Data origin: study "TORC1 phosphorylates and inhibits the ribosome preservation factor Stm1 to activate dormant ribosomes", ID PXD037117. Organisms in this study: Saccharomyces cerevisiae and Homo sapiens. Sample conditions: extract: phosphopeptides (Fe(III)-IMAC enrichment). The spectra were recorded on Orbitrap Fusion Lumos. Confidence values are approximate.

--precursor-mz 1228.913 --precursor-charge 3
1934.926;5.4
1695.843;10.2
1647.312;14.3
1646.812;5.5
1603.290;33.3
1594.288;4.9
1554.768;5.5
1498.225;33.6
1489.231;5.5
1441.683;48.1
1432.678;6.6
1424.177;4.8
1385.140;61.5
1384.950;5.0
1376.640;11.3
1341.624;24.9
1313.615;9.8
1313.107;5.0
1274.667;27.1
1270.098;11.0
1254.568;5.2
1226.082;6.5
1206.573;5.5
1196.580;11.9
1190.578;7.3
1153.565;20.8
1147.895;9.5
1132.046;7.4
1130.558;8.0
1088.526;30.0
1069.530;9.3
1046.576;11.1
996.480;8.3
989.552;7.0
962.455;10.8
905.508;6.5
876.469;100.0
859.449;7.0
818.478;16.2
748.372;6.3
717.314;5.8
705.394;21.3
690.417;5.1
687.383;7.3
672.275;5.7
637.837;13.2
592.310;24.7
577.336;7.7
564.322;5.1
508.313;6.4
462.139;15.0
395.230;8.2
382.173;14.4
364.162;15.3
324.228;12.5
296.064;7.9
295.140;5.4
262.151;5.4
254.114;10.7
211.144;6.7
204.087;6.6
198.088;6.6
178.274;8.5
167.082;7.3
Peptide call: GAS[+79.9663]PSPIIISGSSSTSPSGPSSSSTNPMGIPTNRFNK
Confidence: confident
PTMs: phosphorylation on S3
Matched intensity: 76%
Measured neutral mass: 3683.717 Da
Marked peaks: 198.088 b3-H3PO4+; 211.144 int PI; 295.140 b4-H3PO4+; 296.064 b3+; 324.228 int PII; 382.173 b5-H3PO4+; 395.230 int PSPI; 462.139 b5-H2O+; 508.313 int PSPII; 564.322 y4+; 592.310 b7-H3PO4+; 637.837 y11++; 672.275 b7-H2O+; 705.394 b8-H3PO4+; 818.478 b9-H3PO4+; 859.449 y7-NH3+; 876.469 y7+; 905.508 b10-H3PO4+; 989.552 y8+; 996.480 y19++; 1046.576 y9+; 1088.526 y21++; 1130.558 y34+++; 1132.046 y22++; 1226.082 y24++; 1274.667 y11+; 1313.107 y26++; 1313.615 y26++ iso1; 1341.624 y27++; 1376.640 y28-NH3++; 1385.140 y28++; 1432.678 y29-H2O++; 1441.683 y29++; 1489.231 y30-H2O++; 1498.225 y30++; 1554.768 y31++; 1594.288 y32-H2O++; 1603.290 y32++; 1646.812 y33++; 1647.312 y33++ iso1